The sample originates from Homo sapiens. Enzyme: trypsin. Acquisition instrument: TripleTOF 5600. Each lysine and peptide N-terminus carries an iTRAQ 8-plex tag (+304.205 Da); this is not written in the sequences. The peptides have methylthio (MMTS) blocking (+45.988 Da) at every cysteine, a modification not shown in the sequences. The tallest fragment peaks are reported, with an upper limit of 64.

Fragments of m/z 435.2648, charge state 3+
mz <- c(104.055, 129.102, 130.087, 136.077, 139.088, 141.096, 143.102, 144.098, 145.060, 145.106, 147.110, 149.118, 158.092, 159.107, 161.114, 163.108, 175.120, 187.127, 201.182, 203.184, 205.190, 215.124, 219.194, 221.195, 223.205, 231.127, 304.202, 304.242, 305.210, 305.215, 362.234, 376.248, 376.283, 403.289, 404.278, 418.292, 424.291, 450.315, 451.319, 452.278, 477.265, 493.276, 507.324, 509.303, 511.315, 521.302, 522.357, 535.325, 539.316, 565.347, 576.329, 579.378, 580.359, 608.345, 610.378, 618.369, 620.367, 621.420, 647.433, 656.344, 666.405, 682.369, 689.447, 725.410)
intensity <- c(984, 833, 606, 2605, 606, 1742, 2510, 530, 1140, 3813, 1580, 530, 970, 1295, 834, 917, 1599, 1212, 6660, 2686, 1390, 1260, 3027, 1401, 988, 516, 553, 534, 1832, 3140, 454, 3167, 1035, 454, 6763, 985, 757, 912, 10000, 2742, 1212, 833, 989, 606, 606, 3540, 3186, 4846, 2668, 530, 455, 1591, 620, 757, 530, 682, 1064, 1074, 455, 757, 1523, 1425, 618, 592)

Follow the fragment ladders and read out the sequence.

The 3+ precursor at m/z 435.2648 corresponds to a neutral mass of 1302.773 Da.

y series | from C-terminus | start H2O + H+ (19.018):
y1 451.319: +432.301 = K(+304.21)
y2 522.357: +71.038 = A
y3 579.378: +57.021 = G
y4 666.405: +87.027 = S
The last y ion falls 637.37 short of MH+, which corresponds to unidentified residues

In the b series, reading runs from the N-terminus and begins at a proton (1.007):
b1 452.278: +451.271 = F with the terminal +304.21
b2 539.316: +87.038 = S
b 725.410: +186.094 = perhaps W, or S + V (order unknown)
From the final b ion to the whole peptide (MH+ minus water): 560.36 = perhaps K(+304.21) + Q (order unknown)

b 539.316 plus y 666.405 differs from the neutral mass plus two protons by 99.07 = V

We match the spectrum to FSVSGAK, calculated mass 1302.776 Da.

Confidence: 0.99
What each peak is: 451.319 (y1); 522.357 (y2); 579.378 (y3); 666.405 (y4); 452.278 (b1); 539.316 (b2); 725.410 (b4); 521.302 (b2-H2O); 620.367 (b3-H2O); 424.291 (a1); 511.315 (a2); 610.378 (a3); 305.215 (cleaved tag)